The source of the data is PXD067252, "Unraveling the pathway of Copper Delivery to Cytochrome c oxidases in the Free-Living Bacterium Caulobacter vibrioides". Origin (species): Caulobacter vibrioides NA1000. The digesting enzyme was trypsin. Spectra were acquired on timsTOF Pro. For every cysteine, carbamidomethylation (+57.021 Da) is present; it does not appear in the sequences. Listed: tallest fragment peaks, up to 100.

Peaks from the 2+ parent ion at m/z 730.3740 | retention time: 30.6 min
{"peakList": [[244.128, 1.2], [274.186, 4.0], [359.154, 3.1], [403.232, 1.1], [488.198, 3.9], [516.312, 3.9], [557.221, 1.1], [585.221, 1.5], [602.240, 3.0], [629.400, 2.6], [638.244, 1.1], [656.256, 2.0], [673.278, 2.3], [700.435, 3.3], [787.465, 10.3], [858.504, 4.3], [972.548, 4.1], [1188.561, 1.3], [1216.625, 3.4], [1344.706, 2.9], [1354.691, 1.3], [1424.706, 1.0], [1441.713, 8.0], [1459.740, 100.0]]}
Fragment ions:
* 274.186 = y2 +VR
* 403.232 = y3 +E
* 516.312 = y4 +L
* 629.400 = y5 +I
* 700.435 = y6 +A
* 787.465 = y7 +S
* 858.504 = y8 +A
* 972.548 = y9 +N
* 1216.625 = y11 +DE
* 1344.706 = y12 +K
* 244.128 = b2 +DK
* 359.154 = b3 +D
* 488.198 = b4 +E
* 602.240 = b5 +N
* 673.278 = b6 +A
* 585.221 = b5-NH3
* 656.256 = b6-NH3
* 1459.740 = parent
Peptide call: DKDENASAILEVR
Match confidence: 0.99
Precursor mass error: +1.4 ppm; Matched intensity: 92%; Cleavages seen: 11 of 12; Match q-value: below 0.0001; Species: Caulobacter vibrioides